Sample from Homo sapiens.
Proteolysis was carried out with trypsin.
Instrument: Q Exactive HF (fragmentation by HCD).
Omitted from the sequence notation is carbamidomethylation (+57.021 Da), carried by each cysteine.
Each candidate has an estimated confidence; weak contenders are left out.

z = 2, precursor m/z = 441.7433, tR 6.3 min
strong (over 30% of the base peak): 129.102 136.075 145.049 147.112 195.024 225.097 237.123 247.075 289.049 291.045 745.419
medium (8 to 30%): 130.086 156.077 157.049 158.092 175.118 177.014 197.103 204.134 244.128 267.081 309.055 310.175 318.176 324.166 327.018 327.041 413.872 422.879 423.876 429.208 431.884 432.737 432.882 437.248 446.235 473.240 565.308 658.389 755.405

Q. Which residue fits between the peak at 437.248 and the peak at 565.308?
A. The distance between the peaks is 128.060, which fits the residue mass of glutamine (Q), 128.059.

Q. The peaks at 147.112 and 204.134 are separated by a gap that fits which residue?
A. The spacing of 57.022 matches glycine (G), whose residue mass is 57.021.

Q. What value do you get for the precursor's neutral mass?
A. Using (m/z − 1.00728) × 2, the mass is 881.472 Da.

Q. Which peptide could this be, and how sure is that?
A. HSVIQNGK
Estimated confidence: 0.99

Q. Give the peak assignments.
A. 129.102 is y1-H2O, 130.086 is y1-NH3, 147.112 is y1, 197.103 is a2, 204.134 is y2, 225.097 is b2, 318.176 is y3, 324.166 is b3, 429.208 is y4-NH3, 432.737 is parent-H2O²⁺, 437.248 is b4, 446.235 is y4, 565.308 is b5, 658.389 is y6, 745.419 is y7

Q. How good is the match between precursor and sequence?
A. Theoretical m/z 441.7432; mass error +0.2 ppm.

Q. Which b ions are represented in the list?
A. b2, b3, b4 and b5.